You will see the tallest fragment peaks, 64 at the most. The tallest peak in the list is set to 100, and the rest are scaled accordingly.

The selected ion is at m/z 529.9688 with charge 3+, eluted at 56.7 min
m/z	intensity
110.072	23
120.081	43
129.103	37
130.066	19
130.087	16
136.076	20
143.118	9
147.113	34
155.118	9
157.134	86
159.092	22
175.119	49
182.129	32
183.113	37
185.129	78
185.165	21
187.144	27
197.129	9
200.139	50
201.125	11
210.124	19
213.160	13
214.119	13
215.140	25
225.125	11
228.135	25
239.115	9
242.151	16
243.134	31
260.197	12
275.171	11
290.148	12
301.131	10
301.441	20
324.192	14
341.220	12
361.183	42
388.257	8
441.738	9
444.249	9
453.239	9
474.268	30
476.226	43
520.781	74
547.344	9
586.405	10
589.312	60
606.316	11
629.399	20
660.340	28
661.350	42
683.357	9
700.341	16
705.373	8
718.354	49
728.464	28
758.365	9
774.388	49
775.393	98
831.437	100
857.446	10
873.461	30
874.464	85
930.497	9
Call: TLQTTDSIVLQIQK
P(correct): 90%
Mods: none
Formula: C69H122N18O24
Calculated mass: 1586.8879 Da
Bond coverage: 7 of 13
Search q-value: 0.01
Protein: Apolipoprotein M (apom, A0A8M1NXE0)
Position in protein: 62-75
Species: Danio rerio
Observed mass: 1586.885 Da
Residues the ladder does not order: T1-L2, Q3-T4, T5-I8, L10-Q11
Marked peaks:
m/z 129.103: y1-H2O
m/z 130.087: y1-NH3
m/z 147.113: y1
m/z 187.144: a2
m/z 197.129: b2-H2O
m/z 215.140: b2
m/z 275.171: y2
m/z 388.257: y3
m/z 444.249: b4
m/z 629.399: y5
m/z 728.464: y6
Probable co-eluting peptide: QVLELWDR, charge 2, m/z 529.78; its peaks: y1 175.119, b2 228.135, y2 290.148, b3 341.220, y3 476.226, y4 589.312, y5 718.354, y6 831.437

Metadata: Species sampled: Danio rerio. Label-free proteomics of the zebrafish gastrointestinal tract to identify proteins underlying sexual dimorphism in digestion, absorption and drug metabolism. Sample conditions: material: gastrointestinal tract. Peptides were produced with trypsin as the protease. Precursors were fragmented using HCD; instrument: Q Exactive HF.